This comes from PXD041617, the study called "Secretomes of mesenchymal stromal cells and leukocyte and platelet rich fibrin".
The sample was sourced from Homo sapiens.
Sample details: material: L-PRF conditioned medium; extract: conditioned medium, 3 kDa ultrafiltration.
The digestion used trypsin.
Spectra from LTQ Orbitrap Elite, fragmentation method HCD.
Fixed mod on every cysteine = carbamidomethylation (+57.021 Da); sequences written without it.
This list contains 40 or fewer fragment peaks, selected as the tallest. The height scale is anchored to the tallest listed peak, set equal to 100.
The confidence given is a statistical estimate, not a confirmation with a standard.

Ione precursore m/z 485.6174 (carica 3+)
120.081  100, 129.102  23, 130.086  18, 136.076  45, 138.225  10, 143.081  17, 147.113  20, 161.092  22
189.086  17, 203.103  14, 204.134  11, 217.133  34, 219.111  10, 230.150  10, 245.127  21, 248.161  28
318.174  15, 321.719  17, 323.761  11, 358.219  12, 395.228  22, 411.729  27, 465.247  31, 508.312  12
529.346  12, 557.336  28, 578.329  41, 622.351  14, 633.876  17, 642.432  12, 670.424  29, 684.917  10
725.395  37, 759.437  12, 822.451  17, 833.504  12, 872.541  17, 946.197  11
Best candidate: STLRVLYNLFTK
Posterior probability: 99%
Modified residues: none; Formula: C68H111N17O18; Calculated monoisotopic mass: 1453.8293 Da; Intensity explained: 54%; Bond coverage: 8 of 11; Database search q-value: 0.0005; Precursor neutral mass: 1453.830 Da; Residues whose order the peaks leave open: S1-T2, L3-V5
Peak identities:
* 147.113 = y1
* 248.161 = y2
* 395.228 = y3
* 508.312 = y4
* 622.351 = y5
* 633.876 = y10++
* 189.086 = b2
* 557.336 = b5
* 670.424 = b6
* 833.504 = b7
* 129.102 = y1-H2O
* 130.086 = y1-NH3
* 230.150 = y2-H2O
* 161.092 = a2
* 529.346 = a5
* 642.432 = a6
* 120.081 = F immonium
* 136.076 = Y immonium
Probable second peptide in the scan: FPFLFNGK, 2+, precursor 485.26. Ions: y2 204.134, b2 245.127, y3 318.174, y4 465.247, y5 578.329, y6 725.395, y7 822.451